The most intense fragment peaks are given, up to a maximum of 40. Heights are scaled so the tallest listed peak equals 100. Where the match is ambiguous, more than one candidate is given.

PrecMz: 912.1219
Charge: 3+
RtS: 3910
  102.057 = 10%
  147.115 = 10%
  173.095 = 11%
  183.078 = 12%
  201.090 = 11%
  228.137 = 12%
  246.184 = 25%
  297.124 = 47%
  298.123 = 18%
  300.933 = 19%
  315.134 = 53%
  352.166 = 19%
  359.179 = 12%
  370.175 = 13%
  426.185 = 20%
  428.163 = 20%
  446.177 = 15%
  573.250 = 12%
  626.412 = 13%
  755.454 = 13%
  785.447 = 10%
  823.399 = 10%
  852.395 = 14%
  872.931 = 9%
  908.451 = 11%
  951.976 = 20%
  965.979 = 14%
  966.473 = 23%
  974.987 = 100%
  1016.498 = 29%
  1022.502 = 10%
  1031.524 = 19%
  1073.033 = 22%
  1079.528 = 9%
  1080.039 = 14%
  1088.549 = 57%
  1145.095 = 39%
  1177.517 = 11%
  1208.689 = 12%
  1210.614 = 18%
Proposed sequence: EANMLNIPVVAMIDTNANPEVVDVK with a calcium ion in place of two protons (+37.947 Da); the site is not settled, 40%
Fragment annotation:
- y18++, 974.987
- y20++, 1088.549
- b3+, 315.134
- b3-H2O+, 297.124
- y21++, 1145.095
- y2+, 246.184
- y18-NH3++, 966.473
- b4-H2O+, 428.163
- y19++, 1031.524
- y22++, 1210.614
- b4+, 446.177
- y18-H2O++, 965.979
- y20-NH3++, 1080.039
- internal LN, 228.137
- internal NML, 359.179
- b2-H2O+, 183.078
- a2+, 173.095
- b2+, 201.090
- a1+, 102.057
- y7+, 785.447
- y1+, 147.115

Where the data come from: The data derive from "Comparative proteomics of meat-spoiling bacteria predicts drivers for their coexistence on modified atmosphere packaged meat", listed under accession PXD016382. Experimental condition: material: bacterial cells; medium: meat simulation medium; time: exponential growth phase. For digestion, trypsin was used. How were the spectra acquired? On Q Exactive HF-X, using HCD.